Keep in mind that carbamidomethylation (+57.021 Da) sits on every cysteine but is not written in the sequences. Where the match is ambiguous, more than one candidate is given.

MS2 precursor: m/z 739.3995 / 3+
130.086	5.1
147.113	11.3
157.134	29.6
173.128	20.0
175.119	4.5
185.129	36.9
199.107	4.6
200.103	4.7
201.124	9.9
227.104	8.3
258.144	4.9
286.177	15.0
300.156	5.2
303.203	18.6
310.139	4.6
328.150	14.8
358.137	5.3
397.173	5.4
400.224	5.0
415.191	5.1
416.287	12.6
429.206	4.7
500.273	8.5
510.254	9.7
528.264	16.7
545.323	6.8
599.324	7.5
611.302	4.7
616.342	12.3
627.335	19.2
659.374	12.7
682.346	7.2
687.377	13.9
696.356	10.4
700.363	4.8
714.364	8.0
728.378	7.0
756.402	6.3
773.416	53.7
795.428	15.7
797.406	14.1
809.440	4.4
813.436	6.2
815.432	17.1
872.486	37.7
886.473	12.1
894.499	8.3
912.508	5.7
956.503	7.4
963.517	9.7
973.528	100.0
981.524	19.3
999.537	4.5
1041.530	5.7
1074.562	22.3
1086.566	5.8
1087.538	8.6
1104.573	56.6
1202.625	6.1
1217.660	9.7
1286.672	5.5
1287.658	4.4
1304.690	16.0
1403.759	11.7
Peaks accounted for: 973.528 [y9] | 1104.573 [y10] | 773.416 [y7] | 872.486 [y8] | 185.129 [b2] | 157.134 [a2] | 173.128 [SL-CO internal] | 981.524 [b10-H2O] | 627.335 [PETSLV internal] | 303.203 [y3] | 528.264 [PETSL internal] | 1304.690 [y12] | 795.428 [b8-H2O] | 286.177 [b3] | 328.150 [TPE internal] | 659.374 [y6] | 416.287 [y4] | 1403.759 [y13] | 147.113 [y1] | 201.124 [SL internal] | 1217.660 [y11] | 1087.538 [y10-NH3] | 894.499 [b9-H2O] | 227.104 [PE internal] | 956.503 [y9-NH3] | 682.346 [b7-H2O] | 813.436 [b8] | 1086.566 [y10-H2O] | 912.508 [b9] | 1286.672 [y12-H2O] | 358.137 [NNE internal] | 300.156 [EIG internal] | 130.086 [y1-NH3] | 199.107 [TP internal] | 310.139 [TPE-H2O internal] | 999.537 [b10] | 1287.658 [y12-NH3]
Possible identities: {"ALTPETSLVSIMTVNNEIGVK": "99%"}
PTMs: none | Calculated mass: 2215.1770 Da | Error: -0.1 ppm | Share of listed intensity explained: 74% | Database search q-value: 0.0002 | Protein match: cysteine desulfurase (LOC113493504, A0A7E5VG99)

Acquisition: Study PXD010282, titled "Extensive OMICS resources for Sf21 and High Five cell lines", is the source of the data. Species listed for the study: Spodoptera frugiperda and Trichoplusia ni. Digestion of the proteins employed trypsin. Multiply charged fragments may be listed at their singly charged m/z, since the data were charge-deconvoluted.